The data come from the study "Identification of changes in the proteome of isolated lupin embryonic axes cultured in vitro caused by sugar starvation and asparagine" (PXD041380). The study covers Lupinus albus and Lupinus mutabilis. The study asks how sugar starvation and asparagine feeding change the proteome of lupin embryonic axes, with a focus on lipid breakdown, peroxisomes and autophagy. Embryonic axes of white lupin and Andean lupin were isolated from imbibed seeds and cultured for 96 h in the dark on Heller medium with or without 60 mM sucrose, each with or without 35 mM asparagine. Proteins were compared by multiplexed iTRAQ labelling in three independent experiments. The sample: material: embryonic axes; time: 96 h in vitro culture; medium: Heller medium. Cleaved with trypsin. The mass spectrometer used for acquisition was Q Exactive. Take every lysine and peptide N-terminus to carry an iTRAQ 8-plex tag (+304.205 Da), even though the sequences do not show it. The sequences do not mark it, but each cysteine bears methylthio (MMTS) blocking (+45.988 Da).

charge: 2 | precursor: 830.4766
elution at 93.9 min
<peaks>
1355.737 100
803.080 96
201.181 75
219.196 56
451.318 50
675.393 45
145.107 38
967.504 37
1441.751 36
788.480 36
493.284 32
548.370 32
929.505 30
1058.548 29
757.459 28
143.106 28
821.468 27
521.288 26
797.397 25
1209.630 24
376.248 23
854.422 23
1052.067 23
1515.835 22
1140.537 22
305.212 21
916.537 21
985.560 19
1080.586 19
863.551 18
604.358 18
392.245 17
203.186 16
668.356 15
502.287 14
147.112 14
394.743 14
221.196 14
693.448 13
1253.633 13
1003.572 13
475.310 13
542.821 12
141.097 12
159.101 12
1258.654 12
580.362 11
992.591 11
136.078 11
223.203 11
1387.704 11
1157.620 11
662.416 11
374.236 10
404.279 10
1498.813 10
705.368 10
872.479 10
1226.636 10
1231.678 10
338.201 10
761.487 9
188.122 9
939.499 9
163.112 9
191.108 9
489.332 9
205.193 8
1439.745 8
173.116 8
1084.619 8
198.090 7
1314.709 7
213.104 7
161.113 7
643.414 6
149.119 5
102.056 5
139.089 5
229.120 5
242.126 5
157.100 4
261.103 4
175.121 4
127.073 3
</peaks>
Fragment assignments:
y1	451.318
y2	580.362
y3	693.448
y5	863.551
y6	992.591
b1	392.245
b2	521.288
b3	668.356
b4	797.397
b5	854.422
b6	967.504
b7	1080.586
b8	1209.630
parent-H2O(2+)	821.468
imm. E	102.056
cleaved tag	305.212
Suggested sequence: SEFEGLLEK (0.99)
Elemental formula: C61[13C]14H122N16[15N]2O23; Backbone bonds with an ion: 8 of 8; Precursor neutral mass: 1658.939 Da; Residues the ladder does not order: none